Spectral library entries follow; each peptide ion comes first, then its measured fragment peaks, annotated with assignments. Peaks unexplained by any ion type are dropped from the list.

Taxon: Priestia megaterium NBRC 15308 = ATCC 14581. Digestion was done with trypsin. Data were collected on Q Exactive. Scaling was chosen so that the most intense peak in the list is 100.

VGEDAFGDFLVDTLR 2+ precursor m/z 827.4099
120.081 : 51 = imm(F)
129.102 : 10 = a2
157.097 : 21 = b2
158.092 : 5 = y1-NH3
159.076 : 16 = internal-GE-CO
175.119 : 42 = y1
187.071 : 44 = internal-GE
191.118 : 7 = internal-AF-CO
205.097 : 5 = internal-FG
219.113 : 9 = internal-AF
227.066 : 8 = internal-ED-H2O
245.076 : 10 = internal-ED
271.177 : 6 = y2-NH3
284.088 : 5 = internal-GED-H2O
286.140 : 10 = b3
288.203 : 8 = y2
302.097 : 48 = internal-GED
320.124 : 12 = internal-FGD
334.139 : 8 = internal-DAF
373.136 : 13 = internal-GEDA
383.156 : 7 = b4-H2O
389.250 : 90 = y3
401.168 : 10 = b4
504.275 : 31 = y4
603.342 : 24 = y5
716.429 : 22 = y6
863.497 : 83 = y7
978.525 : 9 = y8
979.531 : 10 = y8+i
1035.545 : 100 = y9
1182.608 : 51 = y10
1253.654 : 17 = y11
1368.677 : 3 = y12
Est. probability: 99%

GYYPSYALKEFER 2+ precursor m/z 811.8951
136.076 : 100 = imm(Y)
157.098 : 4 = internal-PS-CO
167.080 : 4 = internal-PS-H2O
175.118 : 20 = y1
185.092 : 9 = internal-PS
193.097 : 23 = a2
221.091 : 4 = b2
330.144 : 9 = internal-YPS-H2O
348.153 : 7 = internal-YPS
419.190 : 4 = internal-PSYA
451.229 : 10 = y3
528.281 : 7 = y8²⁺
571.798 : 4 = y9²⁺
580.271 : 11 = y4
620.319 : 8 = y10²⁺
708.364 : 17 = y5
821.452 : 21 = y6
892.489 : 19 = y7
1055.556 : 4 = y8
1142.594 : 10 = y9
1239.636 : 35 = y10
Est. probability: 99%

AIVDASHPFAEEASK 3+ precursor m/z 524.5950
110.071 : 29 = imm(H)
120.081 : 2 = imm(F)
129.102 : 60 = y1-H2O
130.086 : 8 = y1-NH3
147.113 : 9 = y1
157.133 : 100 = a2
185.128 : 25 = b2
216.134 : 5 = y2-H2O
234.145 : 9 = y2
296.135 : 3 = internal-ASH
305.181 : 7 = y3
316.165 : 6 = internal-PFA
330.128 : 6 = internal-AEE
411.161 : 5 = internal-DASH
416.213 : 5 = y4-H2O
434.224 : 7 = y4
439.716 : 3 = y8²⁺
445.207 : 8 = internal-PFAE
508.247 : 2 = y9²⁺
563.263 : 3 = y5
574.249 : 7 = internal-PFAEE
634.303 : 5 = y6
645.287 : 7 = internal-PFAEEA
781.369 : 6 = y7
860.411 : 3 = y8-H2O
878.423 : 43 = y8
997.471 : 7 = y9-H2O
Est. probability: 99%

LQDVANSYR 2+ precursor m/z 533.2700
84.045 : 11 = imm(Q-NH3)
86.097 : 100 = imm(L/I)
87.056 : 4 = imm(N)
101.071 : 5 = imm(Q)
112.087 : 5 = imm(R-NH3)
136.076 : 18 = imm(Y)
158.093 : 5 = y1-NH3
175.119 : 18 = y1
214.155 : 2 = a2
225.123 : 10 = b2-NH3
242.149 : 11 = b2
273.117 : 2 = internal-ANS
357.177 : 8 = b3
425.212 : 3 = y3
467.721 : 7 = y8-H2O²⁺
539.256 : 6 = y4
610.292 : 12 = y5
692.336 : 3 = y6-NH3
709.358 : 6 = y6
824.384 : 8 = y7
Est. probability: 99%

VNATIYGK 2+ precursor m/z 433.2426
72.081 : 100 = imm(V)
84.081 : 4 = imm(K-NH3)
86.097 : 5 = imm(L/I)
87.056 : 2 = imm(N)
129.102 : 5 = y1-H2O
130.086 : 2 = y1-NH3
136.076 : 1 = imm(Y)
147.113 : 2 = y1
186.123 : 4 = a2
197.092 : 8 = b2-NH3
204.134 : 6 = y2
214.118 : 11 = b2
367.197 : 4 = y3
480.281 : 1 = y4
Est. probability: 99%

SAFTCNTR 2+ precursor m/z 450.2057
87.056 : 11 = imm(N)
120.081 : 100 = imm(F)
131.081 : 63 = a2
159.076 : 18 = b2
175.119 : 2 = y1
221.128 : 6 = internal-FT-CO
249.123 : 2 = internal-FT
390.208 : 1 = y3
493.219 : 6 = y4
594.266 : 4 = y5
Est. probability: 99%